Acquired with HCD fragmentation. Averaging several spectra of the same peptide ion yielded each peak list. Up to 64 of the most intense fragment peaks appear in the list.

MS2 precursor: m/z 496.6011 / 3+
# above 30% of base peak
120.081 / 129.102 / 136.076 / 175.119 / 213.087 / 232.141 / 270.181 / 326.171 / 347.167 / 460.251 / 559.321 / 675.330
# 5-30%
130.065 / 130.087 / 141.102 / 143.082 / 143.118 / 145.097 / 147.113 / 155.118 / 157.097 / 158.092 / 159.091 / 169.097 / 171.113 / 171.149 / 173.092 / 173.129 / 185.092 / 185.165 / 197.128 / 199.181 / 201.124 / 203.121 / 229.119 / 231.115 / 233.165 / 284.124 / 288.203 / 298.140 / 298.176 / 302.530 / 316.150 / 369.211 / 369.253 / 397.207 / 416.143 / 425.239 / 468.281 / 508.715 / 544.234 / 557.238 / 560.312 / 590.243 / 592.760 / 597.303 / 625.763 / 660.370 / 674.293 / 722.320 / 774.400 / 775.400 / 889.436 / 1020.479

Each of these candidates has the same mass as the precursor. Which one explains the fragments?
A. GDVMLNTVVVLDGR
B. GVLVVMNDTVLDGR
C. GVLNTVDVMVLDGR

Selected: B, GVLVVMNDTVLDGR. Tally of matched b and y ions: 5 for A, 12 for B and 7 for C.

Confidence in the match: 0.99
Fragment assignments: 232.141 y2 | 129.102 a2 | 460.251 y4 | 175.119 y1 | 270.181 b3 | 559.321 y5 | 347.167 y3 | 157.097 b2 | 660.370 y6 | 775.400 y7 | 889.436 y8 | 298.140 DTV-H2O internal | 1020.479 y9 | 158.092 y1-NH3 | 369.253 b4 | 316.150 DTV internal